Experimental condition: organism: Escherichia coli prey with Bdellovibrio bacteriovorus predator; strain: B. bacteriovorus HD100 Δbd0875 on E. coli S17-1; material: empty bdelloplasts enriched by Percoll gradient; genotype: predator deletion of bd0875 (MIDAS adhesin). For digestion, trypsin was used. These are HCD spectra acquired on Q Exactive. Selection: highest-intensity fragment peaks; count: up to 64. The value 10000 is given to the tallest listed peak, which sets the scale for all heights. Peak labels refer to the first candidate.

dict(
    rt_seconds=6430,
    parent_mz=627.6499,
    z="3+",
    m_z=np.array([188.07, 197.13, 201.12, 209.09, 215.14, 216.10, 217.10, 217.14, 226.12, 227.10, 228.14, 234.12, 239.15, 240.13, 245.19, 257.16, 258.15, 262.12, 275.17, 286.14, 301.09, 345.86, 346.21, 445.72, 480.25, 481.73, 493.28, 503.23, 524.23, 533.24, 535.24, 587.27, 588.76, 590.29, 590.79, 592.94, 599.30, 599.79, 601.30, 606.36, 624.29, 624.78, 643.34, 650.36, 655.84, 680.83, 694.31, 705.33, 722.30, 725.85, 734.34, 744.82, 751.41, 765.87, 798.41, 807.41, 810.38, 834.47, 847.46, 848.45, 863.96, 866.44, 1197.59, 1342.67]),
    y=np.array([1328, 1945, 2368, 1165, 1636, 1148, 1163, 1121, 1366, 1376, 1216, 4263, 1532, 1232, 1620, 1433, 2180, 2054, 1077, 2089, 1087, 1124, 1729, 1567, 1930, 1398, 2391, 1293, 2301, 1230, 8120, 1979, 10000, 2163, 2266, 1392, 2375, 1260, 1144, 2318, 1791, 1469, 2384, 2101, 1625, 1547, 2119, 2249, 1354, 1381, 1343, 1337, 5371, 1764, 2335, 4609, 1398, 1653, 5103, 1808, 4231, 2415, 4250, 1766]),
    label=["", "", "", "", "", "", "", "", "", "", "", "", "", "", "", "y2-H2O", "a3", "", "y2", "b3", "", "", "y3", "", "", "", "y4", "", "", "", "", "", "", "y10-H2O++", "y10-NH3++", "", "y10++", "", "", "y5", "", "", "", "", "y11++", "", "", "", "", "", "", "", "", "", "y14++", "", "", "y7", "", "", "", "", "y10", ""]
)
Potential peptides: {"GDLGVEIPVEEVIFAQK plus a calcium ion in place of two protons (+37.947 Da), site not determined": "90%"}
Measured neutral mass: 1879.928 Da